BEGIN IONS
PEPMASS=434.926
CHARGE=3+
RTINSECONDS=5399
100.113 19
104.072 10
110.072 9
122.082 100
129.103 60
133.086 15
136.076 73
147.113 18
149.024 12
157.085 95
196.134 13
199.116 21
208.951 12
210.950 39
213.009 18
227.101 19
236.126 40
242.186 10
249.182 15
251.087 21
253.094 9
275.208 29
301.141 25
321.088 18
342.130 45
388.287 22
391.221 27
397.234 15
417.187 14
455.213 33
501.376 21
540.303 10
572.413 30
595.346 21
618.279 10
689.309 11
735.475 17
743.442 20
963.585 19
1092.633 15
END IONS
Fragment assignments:
147.113	y1 +K
275.208	y2 +K
388.287	y3 +I
501.376	y4 +L
572.413	y5 +A
735.475	y6 +Y
963.585	y8 +DL
1092.633	y9 +E
595.346	y10²⁺ +P
397.234	y10³⁺
455.213	b4
129.103	y1-H2O
342.130	internal-PED
618.279	internal-PEDLY
689.309	internal-PEDLYA
136.076	immonium Y
Rank 1: IPEDLYALIKK, probability 99%
Mods: none | Chemical formula: C62H103N13O17 | Explained intensity: 43%

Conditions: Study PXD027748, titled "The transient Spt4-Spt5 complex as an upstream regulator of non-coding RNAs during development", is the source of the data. Organism of origin: Paramecium tetraurelia. The study examines the role of the Spt4-Spt5 elongation complex in germline non-coding transcription during meiosis in Paramecium tetraurelia. Cells expressing 3xFLAG-tagged Spt4mB or Spt5m, and control cells, were harvested at the start of the sexual cycle, and anti-FLAG pull-downs were analysed by mass spectrometry to identify interacting proteins. Proteolysis: trypsin. The instrument used was Q Exactive.